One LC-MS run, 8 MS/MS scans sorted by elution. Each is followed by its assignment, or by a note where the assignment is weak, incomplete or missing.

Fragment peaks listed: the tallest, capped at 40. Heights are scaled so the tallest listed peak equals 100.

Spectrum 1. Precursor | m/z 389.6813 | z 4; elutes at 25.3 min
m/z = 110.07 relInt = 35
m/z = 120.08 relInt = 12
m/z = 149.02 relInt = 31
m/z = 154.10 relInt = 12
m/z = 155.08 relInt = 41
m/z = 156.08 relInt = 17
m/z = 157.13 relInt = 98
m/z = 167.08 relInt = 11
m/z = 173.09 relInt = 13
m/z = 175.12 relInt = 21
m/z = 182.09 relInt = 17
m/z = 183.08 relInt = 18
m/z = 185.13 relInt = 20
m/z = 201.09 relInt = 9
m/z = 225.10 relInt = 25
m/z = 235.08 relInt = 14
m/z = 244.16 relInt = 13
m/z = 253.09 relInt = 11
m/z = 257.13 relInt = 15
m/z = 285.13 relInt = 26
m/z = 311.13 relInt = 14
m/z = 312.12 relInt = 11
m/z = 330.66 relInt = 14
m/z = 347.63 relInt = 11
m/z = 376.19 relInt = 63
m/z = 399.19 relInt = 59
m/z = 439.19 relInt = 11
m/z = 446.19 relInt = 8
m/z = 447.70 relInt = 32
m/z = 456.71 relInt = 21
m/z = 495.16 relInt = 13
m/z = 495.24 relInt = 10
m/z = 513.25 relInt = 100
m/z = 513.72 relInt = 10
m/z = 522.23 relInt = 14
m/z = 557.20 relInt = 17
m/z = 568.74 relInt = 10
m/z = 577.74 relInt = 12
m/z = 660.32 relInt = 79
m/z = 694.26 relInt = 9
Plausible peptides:
- ALQAEMN(deam)HFHSNR (98%)
What each peak is:
110.07 H immonium
120.08 F immonium
157.13 a2+
173.09 internal AE-CO
175.12 y1+
183.08 internal AE-H2O
185.13 b2+
201.09 internal AE
225.10 internal HS
253.09 internal N(deam)H
257.13 y4++
285.13 internal HF
330.66 y5++
376.19 y3+
399.19 y6++
447.70 y7-H2O++
456.71 y7++
495.24 y4-H2O+
513.25 y4+
513.72 b9-NH3++
522.23 b9++
577.74 y9-H2O++
660.32 y5+

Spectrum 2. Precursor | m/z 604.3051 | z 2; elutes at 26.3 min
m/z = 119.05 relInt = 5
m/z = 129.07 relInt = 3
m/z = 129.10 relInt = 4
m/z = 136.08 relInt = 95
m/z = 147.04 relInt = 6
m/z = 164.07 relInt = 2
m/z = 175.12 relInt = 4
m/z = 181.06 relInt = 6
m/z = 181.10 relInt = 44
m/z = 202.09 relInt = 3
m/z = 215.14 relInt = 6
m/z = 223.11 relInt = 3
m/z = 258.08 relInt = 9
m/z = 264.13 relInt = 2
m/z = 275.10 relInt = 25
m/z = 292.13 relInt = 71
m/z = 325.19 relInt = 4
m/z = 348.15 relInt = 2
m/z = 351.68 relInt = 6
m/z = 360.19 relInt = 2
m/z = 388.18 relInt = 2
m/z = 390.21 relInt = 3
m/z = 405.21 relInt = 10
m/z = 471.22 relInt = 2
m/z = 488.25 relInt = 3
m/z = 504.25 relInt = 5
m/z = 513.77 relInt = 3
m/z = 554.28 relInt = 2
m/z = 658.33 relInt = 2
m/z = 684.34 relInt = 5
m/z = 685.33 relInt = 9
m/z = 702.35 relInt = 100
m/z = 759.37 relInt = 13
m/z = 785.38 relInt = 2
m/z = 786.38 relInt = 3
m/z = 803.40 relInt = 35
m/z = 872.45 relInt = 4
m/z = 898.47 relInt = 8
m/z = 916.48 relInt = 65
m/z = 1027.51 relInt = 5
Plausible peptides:
- YQLTPTNTNR (99%)
What each peak is:
136.08 Y immonium
175.12 y1+
215.14 internal LT
264.13 a2+
275.10 b2-NH3+
292.13 b2+
351.68 y6++
388.18 b3-NH3+
390.21 y3+
405.21 b3+
488.25 b4-H2O+
504.25 y4+
513.77 y9-H2O++
684.34 y6-H2O+
685.33 y6-NH3+
702.35 y6+
785.38 y7-H2O+
786.38 y7-NH3+
803.40 y7+
898.47 y8-H2O+
916.48 y8+
1027.51 y9-NH3+

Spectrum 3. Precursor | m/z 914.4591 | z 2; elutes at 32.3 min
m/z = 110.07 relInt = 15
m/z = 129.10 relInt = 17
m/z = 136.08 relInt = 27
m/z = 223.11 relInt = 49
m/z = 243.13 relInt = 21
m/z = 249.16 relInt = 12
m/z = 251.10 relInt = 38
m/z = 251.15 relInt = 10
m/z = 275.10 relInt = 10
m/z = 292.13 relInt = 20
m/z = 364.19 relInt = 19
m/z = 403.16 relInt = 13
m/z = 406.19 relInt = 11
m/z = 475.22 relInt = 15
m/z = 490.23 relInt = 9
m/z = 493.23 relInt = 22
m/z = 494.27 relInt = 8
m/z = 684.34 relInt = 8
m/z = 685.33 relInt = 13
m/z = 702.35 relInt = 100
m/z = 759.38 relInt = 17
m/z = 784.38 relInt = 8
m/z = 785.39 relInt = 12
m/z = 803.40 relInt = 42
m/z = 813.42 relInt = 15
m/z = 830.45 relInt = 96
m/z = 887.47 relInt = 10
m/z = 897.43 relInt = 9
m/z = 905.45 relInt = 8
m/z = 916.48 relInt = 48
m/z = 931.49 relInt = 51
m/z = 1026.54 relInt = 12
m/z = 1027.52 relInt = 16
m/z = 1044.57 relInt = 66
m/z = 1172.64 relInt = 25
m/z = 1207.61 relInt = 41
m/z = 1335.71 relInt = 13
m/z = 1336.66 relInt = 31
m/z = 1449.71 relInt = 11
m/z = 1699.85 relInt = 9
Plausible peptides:
- KSYIEYQLTPTNTNR (99%)
What each peak is:
136.08 Y immonium
364.19 internal SYI
406.19 internal YIE
493.23 internal SYIE
684.34 y6-H2O+
685.33 y6-NH3+
702.35 y6+
784.38 b6+
785.39 y7-H2O+
803.40 y7+
905.45 precursor-H2O++
916.48 y8+
1026.54 y9-H2O+
1027.52 y9-NH3+
1207.61 y10+
1336.66 y11+
1449.71 y12+
1699.85 y14+

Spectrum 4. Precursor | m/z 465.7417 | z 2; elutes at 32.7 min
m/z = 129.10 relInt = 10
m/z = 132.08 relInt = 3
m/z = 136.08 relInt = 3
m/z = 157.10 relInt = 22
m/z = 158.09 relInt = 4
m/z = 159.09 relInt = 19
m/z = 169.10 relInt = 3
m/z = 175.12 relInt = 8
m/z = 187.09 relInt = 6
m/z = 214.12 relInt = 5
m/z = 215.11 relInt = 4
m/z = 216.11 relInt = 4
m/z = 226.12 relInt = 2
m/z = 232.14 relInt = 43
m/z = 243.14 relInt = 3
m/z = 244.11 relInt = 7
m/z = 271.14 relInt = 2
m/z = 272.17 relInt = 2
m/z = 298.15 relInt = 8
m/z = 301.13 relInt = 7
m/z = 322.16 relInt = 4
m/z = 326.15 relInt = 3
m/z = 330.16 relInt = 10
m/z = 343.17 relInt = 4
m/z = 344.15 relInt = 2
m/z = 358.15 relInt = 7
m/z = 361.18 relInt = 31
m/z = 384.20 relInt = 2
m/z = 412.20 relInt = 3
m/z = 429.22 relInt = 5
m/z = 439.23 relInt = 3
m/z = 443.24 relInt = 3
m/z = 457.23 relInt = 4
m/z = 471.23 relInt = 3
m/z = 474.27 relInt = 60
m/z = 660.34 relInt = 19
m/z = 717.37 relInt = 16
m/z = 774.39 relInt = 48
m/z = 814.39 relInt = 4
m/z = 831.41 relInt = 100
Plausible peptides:
- VGGGWLEGR (99%)
What each peak is:
129.10 a2+
157.10 b2+
158.09 y1-NH3+
159.09 W immonium
175.12 y1+
214.12 b3+
215.11 y2-NH3+
216.11 internal GW-CO
232.14 y2+
243.14 a4+
244.11 internal GW
271.14 b4+
301.13 internal GGW
322.16 y5-NH3++
343.17 y3-H2O+
344.15 y3-NH3+
358.15 internal GGGW
361.18 y3+
457.23 precursor-NH3++
474.27 y4+
660.34 y5+
717.37 y6+
774.39 y7+
814.39 y8-NH3+
831.41 y8+

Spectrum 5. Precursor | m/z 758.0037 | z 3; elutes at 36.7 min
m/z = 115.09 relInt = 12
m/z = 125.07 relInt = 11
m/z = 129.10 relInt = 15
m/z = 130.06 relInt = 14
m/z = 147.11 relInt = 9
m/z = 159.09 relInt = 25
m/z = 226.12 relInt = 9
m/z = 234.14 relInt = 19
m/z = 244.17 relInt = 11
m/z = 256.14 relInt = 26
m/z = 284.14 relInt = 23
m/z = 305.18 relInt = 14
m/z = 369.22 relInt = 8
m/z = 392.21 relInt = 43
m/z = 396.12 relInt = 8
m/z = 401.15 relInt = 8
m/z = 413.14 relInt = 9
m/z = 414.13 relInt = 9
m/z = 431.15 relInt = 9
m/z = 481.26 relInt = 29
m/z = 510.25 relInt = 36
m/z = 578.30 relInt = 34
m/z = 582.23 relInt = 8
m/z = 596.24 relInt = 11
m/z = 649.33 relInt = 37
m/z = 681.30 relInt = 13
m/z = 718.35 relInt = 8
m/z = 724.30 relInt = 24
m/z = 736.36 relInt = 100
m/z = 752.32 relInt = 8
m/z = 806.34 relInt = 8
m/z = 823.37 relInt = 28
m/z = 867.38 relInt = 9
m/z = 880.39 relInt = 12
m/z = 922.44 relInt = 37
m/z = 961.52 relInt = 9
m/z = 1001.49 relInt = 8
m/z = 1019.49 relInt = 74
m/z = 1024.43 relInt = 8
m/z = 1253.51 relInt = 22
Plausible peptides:
- AASNN(deam)HQVGSGNDPWSAWSASK (50%)
- AASN(deam)NHQVGSGNDPWSAWSASK (50%)
The fragments leave the site open.
What each peak is (top candidate):
115.09 a2+
125.07 b2-H2O+
129.10 y1-H2O+
147.11 y1+
159.09 W immonium
234.14 y2+
256.14 internal PW-CO
284.14 internal PW
305.18 y3+
392.21 y4+
510.25 y9++
578.30 y5+
596.24 b6+
649.33 y6+
718.35 y7-H2O+
724.30 b7+
736.36 y7+
752.32 precursor-NH3+++
806.34 b8-NH3+
823.37 b8+
880.39 b9+
922.44 y8+
1001.49 y9-H2O+
1019.49 y9+
1253.51 b13+

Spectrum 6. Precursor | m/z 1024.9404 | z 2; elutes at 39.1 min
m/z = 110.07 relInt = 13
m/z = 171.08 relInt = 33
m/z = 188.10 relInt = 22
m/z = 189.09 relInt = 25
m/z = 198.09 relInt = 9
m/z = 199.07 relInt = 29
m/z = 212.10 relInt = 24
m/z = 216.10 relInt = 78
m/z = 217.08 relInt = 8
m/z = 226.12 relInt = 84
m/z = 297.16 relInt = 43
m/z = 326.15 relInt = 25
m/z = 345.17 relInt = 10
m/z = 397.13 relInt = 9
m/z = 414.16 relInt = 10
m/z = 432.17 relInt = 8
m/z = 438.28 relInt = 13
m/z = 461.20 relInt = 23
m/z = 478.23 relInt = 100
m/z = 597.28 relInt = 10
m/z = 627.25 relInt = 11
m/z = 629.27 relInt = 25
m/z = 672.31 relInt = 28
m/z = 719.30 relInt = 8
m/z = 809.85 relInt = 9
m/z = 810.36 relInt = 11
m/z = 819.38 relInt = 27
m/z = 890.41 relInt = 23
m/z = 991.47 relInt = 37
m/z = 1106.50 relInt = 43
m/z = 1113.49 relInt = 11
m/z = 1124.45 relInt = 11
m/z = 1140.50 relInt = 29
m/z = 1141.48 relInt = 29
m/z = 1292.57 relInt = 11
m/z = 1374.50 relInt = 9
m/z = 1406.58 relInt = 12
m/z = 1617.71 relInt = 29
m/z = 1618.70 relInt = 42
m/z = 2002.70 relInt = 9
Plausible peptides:
- NTN(deam)TPNNWDTAFGHPQAY (65%)
- NTNTPN(deam)NWDTAFGHPQAY (20%)
- NTNTPNN(deam)WDTAFGHPQAY (10%)
The fragments leave the site open.
What each peak is (top candidate):
110.07 H immonium
188.10 a2+
189.09 internal TN(deam)-CO
198.09 b2-H2O+
199.07 b2-NH3+
212.10 internal PN
216.10 b2+
217.08 internal TN(deam)
226.12 internal PQ
297.16 internal PQA
326.15 internal PNN
414.16 b4-H2O+
432.17 b4+
461.20 y4-NH3+
478.23 y4+
672.31 y6+
819.38 y7+
890.41 y8+
991.47 y9+
1106.50 y10+
1292.57 y11+
1617.71 y14+

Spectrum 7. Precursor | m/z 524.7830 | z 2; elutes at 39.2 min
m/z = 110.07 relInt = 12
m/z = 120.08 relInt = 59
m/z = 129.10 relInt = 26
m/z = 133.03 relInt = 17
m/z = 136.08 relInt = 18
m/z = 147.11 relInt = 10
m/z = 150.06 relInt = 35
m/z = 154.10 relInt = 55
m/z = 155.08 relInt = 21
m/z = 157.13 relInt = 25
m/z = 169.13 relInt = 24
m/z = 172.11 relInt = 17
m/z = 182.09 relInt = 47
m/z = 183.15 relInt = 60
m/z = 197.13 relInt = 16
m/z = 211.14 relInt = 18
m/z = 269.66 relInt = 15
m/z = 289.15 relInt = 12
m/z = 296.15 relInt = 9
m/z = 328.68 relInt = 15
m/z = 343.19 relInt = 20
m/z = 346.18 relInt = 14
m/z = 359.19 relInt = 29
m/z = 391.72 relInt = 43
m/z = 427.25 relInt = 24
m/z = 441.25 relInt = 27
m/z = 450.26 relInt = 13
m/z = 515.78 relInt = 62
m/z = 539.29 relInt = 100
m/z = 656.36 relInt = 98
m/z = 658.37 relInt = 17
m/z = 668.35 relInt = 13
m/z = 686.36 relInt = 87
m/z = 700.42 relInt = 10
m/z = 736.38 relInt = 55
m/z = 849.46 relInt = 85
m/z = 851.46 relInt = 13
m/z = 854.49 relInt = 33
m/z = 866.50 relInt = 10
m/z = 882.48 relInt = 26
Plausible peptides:
- QALSRFPVM (98%)
What each peak is:
120.08 F immonium
150.06 y1+
169.13 internal PV-CO
172.11 a2+
182.09 b2-H2O+
197.13 internal PV
269.66 b5-H2O++
343.19 b6-H2O++
346.18 y3+
391.72 b7-H2O++
441.25 b8-H2O++
450.26 b8++
515.78 precursor-H2O++
539.29 b5-NH3+
686.36 b6-NH3+
736.38 y6+
849.46 y7+
882.48 b8-NH3+

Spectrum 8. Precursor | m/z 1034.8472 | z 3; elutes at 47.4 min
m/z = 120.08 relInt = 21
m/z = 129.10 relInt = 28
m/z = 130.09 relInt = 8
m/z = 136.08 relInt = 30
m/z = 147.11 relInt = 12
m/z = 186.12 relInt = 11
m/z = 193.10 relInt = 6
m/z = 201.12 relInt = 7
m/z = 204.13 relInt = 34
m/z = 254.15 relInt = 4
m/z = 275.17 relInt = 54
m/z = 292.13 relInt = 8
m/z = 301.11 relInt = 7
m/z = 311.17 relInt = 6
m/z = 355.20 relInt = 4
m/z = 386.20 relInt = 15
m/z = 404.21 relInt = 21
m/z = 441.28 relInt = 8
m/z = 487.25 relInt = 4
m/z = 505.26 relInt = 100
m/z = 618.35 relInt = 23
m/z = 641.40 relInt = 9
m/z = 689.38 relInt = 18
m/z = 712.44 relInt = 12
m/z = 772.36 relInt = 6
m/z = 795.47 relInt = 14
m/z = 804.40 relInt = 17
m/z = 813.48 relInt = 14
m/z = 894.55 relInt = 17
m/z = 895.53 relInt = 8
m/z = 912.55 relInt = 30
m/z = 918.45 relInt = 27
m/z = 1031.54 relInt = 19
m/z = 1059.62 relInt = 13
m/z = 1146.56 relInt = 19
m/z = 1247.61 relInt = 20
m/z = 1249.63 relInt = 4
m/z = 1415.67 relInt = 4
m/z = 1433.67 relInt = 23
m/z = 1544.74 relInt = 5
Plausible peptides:
- KALQSLATVFSSSGYQGETDLNDAITEAGK at M+1 (90%)
What each peak is:
120.08 F immonium
129.10 y1-H2O+
130.09 y1-NH3+
136.08 Y immonium
147.11 y1+
186.12 y2-H2O+
201.12 internal SL
204.13 y2+
275.17 y3+
292.13 internal YQ
301.11 internal NDA
386.20 y4-H2O+
404.21 y4+
441.28 b4+
487.25 y5-H2O+
505.26 y5+
618.35 y6+
641.40 b6+
689.38 y7+
712.44 b7+
772.36 y15-H2O++
795.47 b8-H2O+
804.40 y8+
813.48 b8+
894.55 b9-H2O+
912.55 b9+
918.45 y9+
1031.54 y10+
1059.62 b10+
1146.56 y11+
1247.61 y12+
1415.67 y14-H2O+
1433.67 y14+

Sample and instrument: The biological source of the sample is Homo sapiens. The technique used to fragment the peptides was HCD.